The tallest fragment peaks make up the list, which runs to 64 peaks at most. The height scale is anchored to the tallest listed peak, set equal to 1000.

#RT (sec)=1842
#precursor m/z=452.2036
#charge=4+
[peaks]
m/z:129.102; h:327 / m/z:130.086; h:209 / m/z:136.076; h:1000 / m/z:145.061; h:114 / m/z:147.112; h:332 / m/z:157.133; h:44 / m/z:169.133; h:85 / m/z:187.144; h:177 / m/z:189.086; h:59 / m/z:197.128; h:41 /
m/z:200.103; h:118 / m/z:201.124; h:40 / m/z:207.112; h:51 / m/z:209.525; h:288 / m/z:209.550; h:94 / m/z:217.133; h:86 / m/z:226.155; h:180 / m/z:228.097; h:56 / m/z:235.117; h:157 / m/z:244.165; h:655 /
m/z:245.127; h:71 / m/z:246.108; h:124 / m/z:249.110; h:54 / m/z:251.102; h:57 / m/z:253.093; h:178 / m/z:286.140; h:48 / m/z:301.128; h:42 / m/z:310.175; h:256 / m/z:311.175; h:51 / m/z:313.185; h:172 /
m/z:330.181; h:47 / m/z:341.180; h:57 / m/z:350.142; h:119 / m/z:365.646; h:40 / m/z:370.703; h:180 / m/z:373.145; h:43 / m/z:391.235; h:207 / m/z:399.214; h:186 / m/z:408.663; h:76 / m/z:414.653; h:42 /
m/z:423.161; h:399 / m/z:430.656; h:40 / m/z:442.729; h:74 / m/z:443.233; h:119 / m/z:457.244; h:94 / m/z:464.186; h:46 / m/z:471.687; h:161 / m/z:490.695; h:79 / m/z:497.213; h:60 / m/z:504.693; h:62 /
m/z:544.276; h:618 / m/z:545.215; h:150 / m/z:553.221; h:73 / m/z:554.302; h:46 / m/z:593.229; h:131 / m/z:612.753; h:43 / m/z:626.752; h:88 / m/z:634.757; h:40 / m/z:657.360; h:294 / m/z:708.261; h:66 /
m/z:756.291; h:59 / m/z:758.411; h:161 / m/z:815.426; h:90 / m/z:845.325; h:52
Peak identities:
147.112	y1 +K
244.165	y2 +P
391.235	y3 +F
554.302	y4 +Y
245.127	b2 +FP
497.213	b4 +HD
249.110	b4 2+
545.215	b9 2+
626.752	b10 2+ +Y
129.102	y1-H2O
130.086	y1-NH3
226.155	y2-H2O
217.133	a2
350.142	internal PHD
464.186	internal HDPN
593.229	internal PNHED
756.291	internal PNHEDY
136.076	Imm-Y
Peptide matches:
1) FPHDPNHEDYYFPK - 0.99
Elemental formula: C86H108N20O24 | Calculated mass: 1804.7845 Da | Precursor mass error: +0.4 ppm | Backbone bonds with an ion: 7 of 13 | Measured neutral mass: 1804.785 Da | Order taken from the database: F1-P2, H3-D4, P5-D9

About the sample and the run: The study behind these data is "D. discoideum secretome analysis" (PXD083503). Source organism: Dictyostelium discoideum. Sample conditions: material: culture supernatant (secretome); treatment: starvation; time: 6 h; medium: phosphate buffer-sorbitol with 100 µM CaCl2. Digestion: trypsin. Acquired on Q Exactive.